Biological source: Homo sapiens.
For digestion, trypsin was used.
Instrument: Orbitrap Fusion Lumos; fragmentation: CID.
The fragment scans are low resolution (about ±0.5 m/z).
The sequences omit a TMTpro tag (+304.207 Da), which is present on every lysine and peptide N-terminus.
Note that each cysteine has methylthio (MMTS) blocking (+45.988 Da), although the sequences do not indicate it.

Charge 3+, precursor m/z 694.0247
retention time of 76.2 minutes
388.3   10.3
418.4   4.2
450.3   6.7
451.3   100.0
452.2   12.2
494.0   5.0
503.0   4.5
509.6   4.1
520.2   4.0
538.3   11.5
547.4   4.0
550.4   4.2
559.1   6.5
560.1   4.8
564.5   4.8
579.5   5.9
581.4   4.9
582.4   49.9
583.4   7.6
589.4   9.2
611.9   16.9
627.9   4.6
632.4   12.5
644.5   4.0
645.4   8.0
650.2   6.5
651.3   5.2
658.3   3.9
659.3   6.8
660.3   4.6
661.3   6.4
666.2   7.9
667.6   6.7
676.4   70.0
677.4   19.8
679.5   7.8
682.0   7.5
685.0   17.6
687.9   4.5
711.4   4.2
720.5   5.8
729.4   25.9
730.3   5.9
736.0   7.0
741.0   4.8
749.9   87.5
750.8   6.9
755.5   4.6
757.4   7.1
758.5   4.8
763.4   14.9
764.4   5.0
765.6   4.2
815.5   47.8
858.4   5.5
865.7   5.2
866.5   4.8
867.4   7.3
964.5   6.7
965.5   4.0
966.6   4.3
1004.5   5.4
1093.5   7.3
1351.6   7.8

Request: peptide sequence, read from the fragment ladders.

The precursor has m/z 694.0247 and charge 3+, which gives a neutral mass of 2079.052 Da.

Start at 19.018 (water plus a proton) and follow the y series from the C-terminus:
y1 451.3: +432.3 = K(+304.21)
y2 582.4: +131.1 = M
y3 729.4: +147.0 = F
y4 858.4: +129.0 = E
The last y ion falls 1221.7 short of MH+, which corresponds to a gap, not read here

b series, N-terminal residue first, counted from a proton (1.007):
b1 418.4: +417.4 = L/I with the terminal +304.21
b3 632.4: +214.0 = a gap consistent with D + V, or L/I + T
b4 763.4: +131.0 = M
b ion 964.5: +201.1 = a gap consistent with N + S
b ion 1093.5: +129.0 = E
b ion 1351.6: +258.1 = a gap consistent with E + E
From the final b ion to the whole peptide (MH+ minus water): 710.4 = a gap, not read here

Given the precursor mass, the b ion at 1093.5 and the y ion at 858.4 break bonds that are 129.2 apart: E

These steps get as far as L[214.0]M[201.1]EEEFMK, leaving the gaps open. Leu and Ile weigh the same, so both are written L.

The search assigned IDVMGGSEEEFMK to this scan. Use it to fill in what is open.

214.0 Da is DV, whose residues add up to 214.095.
201.1 Da is GGS, whose residues add up to 201.075.
The peptide's calculated mass is 2079.051 Da.

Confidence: 99%
Fragment ions:
451.3 → y1
582.4 → y2
729.4 → y3
858.4 → y4
659.3 → y9++
418.4 → b1
632.4 → b3
763.4 → b4
964.5 → b7
1093.5 → b8
547.4 → b8++
611.9 → b9++
1351.6 → b10
676.4 → b10++
749.9 → b11++
815.5 → b12++
538.3 → b8-H2O++
452.2 → y1 M+1
583.4 → y2 M+1
730.3 → y3 M+1
764.4 → b4 M+1
965.5 → b7 M+1